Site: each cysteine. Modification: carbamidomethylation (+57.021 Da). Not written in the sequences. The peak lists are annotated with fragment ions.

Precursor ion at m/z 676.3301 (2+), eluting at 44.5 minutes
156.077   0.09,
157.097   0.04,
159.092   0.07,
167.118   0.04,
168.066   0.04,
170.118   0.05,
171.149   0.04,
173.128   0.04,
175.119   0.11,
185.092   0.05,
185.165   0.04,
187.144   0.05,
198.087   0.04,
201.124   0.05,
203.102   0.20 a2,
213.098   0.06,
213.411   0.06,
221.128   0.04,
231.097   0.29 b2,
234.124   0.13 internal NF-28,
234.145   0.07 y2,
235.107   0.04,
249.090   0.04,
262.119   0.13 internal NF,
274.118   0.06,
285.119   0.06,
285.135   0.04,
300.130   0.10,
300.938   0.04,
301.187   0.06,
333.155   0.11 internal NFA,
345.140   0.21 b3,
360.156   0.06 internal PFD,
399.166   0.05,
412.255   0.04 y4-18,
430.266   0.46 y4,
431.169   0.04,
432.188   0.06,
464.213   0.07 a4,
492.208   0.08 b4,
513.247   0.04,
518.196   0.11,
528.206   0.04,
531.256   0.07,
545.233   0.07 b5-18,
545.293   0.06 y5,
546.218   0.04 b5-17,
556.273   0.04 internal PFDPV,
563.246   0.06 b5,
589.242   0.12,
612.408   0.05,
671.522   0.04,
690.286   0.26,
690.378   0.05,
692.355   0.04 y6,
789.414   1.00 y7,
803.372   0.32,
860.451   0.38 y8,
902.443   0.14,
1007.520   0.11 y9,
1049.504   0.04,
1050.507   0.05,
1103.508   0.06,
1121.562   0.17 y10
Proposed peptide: TENFAPFDPVSK (0.99)
Modified residues: none
Calculated monoisotopic mass: 1350.6456 Da
Error: +0.0 ppm
Measured neutral mass: 1350.646 Da
Stretches of unproven order: T1-E2, P9-V10, S11-K12

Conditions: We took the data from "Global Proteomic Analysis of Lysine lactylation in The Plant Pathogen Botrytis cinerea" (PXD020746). The sample: organism: Botrytis cinerea; strain: B05.10; material: mycelium; genotype: wild type; medium: YEPD; extract: anti-lactyllysine enriched tryptic peptides. The digestion used trypsin. Recorded with HCD fragmentation (instrument: Q Exactive HF).